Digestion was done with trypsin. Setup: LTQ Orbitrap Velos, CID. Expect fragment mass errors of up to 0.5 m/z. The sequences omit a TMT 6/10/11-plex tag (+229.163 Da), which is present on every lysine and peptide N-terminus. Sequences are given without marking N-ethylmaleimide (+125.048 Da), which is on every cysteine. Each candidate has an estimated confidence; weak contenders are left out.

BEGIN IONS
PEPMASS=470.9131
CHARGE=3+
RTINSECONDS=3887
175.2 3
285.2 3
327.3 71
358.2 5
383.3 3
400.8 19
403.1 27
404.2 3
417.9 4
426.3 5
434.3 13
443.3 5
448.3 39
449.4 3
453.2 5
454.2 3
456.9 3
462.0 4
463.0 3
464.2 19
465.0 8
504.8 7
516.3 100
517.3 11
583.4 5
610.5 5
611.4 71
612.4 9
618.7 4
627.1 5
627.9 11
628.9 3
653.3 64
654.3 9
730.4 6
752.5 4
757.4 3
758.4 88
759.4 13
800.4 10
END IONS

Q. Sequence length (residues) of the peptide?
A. The peptide is 8 residues long.

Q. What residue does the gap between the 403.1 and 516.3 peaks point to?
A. It works out to 113.2, which fits leucine or isoleucine (L/I) (residue mass 113.1).

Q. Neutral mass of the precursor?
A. 1409.717 Da. Working: subtract the proton mass 1.00728 from the m/z, then multiply by 3.

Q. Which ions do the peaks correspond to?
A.
y1 175.2
y4(2+) 327.3
y5(2+) 400.8
y2 403.1
y2 13C 404.2
b5(2+) 448.3
b2 464.2
p-18(3+) 465.0
b6(2+) 504.8
y3 516.3
y3 13C 517.3
a3 583.4
b3 611.4
b3 13C 612.4
b7(2+) 618.7
y4 653.3
y4 13C 654.3
b4 758.4
b4 13C 759.4
y5 800.4

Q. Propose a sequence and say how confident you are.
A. SFFFHLCR - 0.99